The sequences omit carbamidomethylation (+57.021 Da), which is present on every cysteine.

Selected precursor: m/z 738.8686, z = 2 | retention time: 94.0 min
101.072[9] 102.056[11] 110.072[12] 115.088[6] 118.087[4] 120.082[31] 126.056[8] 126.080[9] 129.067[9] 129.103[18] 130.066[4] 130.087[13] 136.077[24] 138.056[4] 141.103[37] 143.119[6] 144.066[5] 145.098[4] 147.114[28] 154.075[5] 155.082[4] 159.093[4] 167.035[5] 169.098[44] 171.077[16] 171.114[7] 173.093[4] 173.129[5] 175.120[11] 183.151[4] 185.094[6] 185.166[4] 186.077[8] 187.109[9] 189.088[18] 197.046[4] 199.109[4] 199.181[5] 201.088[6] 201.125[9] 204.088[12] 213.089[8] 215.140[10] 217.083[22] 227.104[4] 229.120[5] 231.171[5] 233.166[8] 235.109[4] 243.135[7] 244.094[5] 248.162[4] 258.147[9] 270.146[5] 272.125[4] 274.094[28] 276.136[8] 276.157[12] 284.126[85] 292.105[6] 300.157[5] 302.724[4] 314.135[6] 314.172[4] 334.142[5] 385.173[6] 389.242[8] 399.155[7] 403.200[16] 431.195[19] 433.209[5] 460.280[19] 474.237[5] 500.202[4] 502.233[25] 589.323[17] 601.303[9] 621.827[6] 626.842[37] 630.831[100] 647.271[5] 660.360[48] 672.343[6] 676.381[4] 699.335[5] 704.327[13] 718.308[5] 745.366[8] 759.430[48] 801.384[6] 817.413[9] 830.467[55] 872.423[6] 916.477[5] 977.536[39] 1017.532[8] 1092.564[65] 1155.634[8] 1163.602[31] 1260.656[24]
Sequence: TDPADFAVAEALEK
Match confidence: 99%
Next best: none found
PTMs: none | Explained intensity: 69% | Protein match: Afadin (AFDN, P55196) | Neutral mass: 1475.723 Da
Identified fragments:
102.056	Imm-E
120.082	Imm-F
129.103	y1-H2O
130.087	y1-NH3
141.103	int PA-CO
143.119	int AV-CO
147.114	y1
169.098	int PA
171.114	int AV
173.093	int AE-CO
185.094	int DP-CO
189.088	a2
201.088	int AE
213.089	int DP
215.140	int LE-CO
217.083	b2
243.135	int LE
258.147	y2-H2O
272.125	int AEA
276.157	y2
284.126	int DPA
300.157	int VAE
314.135	b3
314.172	int EAL
334.142	int ADF
385.173	b4
389.242	y3
399.155	int DPAD
431.195	int PADF
433.209	int DFAV
460.280	y4
500.202	b5
502.233	int PADFA
589.323	y5
601.303	int PADFAV
621.827	y12-H2O(2+)
630.831	y12(2+)
647.271	b6
660.360	y6
718.308	b7
759.430	y7
830.467	y8
977.536	y9
1092.564	y10
1163.602	y11
1260.656	y12

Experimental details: The sample derives from Homo sapiens. Recorded for this sample: material: saliva; clinical group: healthy; fraction: 3. The experiment used HCD for fragmentation.